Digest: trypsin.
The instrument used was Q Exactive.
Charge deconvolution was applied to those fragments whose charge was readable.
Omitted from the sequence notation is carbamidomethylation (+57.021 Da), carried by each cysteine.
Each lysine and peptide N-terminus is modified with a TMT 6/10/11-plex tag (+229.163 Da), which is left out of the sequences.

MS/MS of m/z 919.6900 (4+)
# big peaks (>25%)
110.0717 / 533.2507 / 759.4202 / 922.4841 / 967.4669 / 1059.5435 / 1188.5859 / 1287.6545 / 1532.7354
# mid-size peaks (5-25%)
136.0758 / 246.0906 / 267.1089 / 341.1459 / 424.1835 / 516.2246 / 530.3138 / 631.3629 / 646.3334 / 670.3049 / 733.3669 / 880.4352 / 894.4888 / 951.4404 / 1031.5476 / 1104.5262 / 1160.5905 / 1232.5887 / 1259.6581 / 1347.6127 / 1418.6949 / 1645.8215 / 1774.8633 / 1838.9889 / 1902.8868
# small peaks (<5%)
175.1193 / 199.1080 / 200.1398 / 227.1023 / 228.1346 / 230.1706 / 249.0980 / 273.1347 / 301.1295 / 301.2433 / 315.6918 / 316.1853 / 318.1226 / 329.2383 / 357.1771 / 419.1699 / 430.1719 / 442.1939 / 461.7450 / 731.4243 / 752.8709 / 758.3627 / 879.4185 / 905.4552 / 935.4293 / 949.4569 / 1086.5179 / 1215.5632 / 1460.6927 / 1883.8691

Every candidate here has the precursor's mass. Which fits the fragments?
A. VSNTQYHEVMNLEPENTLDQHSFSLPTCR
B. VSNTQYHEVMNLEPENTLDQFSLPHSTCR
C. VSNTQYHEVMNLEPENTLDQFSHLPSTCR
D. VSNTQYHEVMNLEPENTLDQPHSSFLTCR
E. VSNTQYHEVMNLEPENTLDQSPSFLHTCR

Choice A (VSNTQYHEVMNLEPENTLDQHSFSLPTCR).

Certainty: firm
Ions assigned:
m/z 175.12: y1
m/z 533.25: y4
m/z 646.33: y5
m/z 733.37: y6
m/z 880.44: y7
m/z 967.47: y8
m/z 1104.53: y9
m/z 1232.59: y10
m/z 1347.61: y11
m/z 1460.69: y12
m/z 951.44: y16++
m/z 329.24: b1
m/z 530.31: b3
m/z 631.36: b4
m/z 759.42: b5
m/z 922.48: b6
m/z 1059.54: b7
m/z 1188.59: b8
m/z 1287.65: b9
m/z 1418.69: b10
m/z 1532.74: b11
m/z 1645.82: b12
m/z 1774.86: b13
m/z 318.12: y2-NH3
m/z 419.17: y3-NH3
m/z 516.22: y4-NH3
m/z 949.46: y8-H2O
m/z 1086.52: y9-H2O
m/z 1215.56: y10-NH3
m/z 1883.87: y16-H2O
m/z 905.46: b6-NH3
m/z 758.36: b11-NH3++
m/z 879.42: b13-NH3++
m/z 301.24: a1
m/z 731.42: a5
m/z 894.49: a6
m/z 1031.55: a7
m/z 1160.59: a8
m/z 1259.66: a9
m/z 199.11: int PT
m/z 200.14: int NL-CO
m/z 227.10: int EP
m/z 228.13: int NL
m/z 246.09: int MN
m/z 249.10: int HE-H2O
m/z 267.11: int HE
m/z 273.13: int YH-CO
m/z 301.13: int YH
m/z 341.15: int PEN
m/z 357.18: int NLE
m/z 430.17: int YHE
m/z 442.19: int PENT
m/z 670.30: int PENTLD
m/z 110.07: imm H
m/z 136.08: imm Y
m/z 230.17: whole tag